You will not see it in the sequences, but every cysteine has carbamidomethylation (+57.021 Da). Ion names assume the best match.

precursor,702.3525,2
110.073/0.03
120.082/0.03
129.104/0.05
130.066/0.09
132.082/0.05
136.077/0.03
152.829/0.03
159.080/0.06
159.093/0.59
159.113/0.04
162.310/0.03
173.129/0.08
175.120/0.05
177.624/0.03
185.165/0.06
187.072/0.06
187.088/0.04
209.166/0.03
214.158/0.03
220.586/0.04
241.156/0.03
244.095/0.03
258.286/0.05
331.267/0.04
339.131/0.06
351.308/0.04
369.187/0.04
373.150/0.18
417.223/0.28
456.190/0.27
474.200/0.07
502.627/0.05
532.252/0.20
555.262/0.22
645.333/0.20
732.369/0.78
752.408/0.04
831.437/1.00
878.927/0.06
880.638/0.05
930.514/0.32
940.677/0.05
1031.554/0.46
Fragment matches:
y1 175.120
y3 417.223
y4 532.252
y5 645.333
y6 732.369
y7 831.437
y8 930.514
y9 1031.554
b2 187.072
b3 373.150
b4 474.200
b4-H2O 456.190
b5-H2O 555.262
a2 159.080
imm. W 159.093
Likeliest peptide: DAWTVVSLDNQR
Match probability: 99%
Elemental formula: C60H94N18O21
Species: Homo sapiens
Measured neutral mass: 1402.690 Da
Residues whose order the peaks leave open: D1-A2, N10-Q11

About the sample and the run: Material from Homo sapiens was analysed. These are HCD spectra.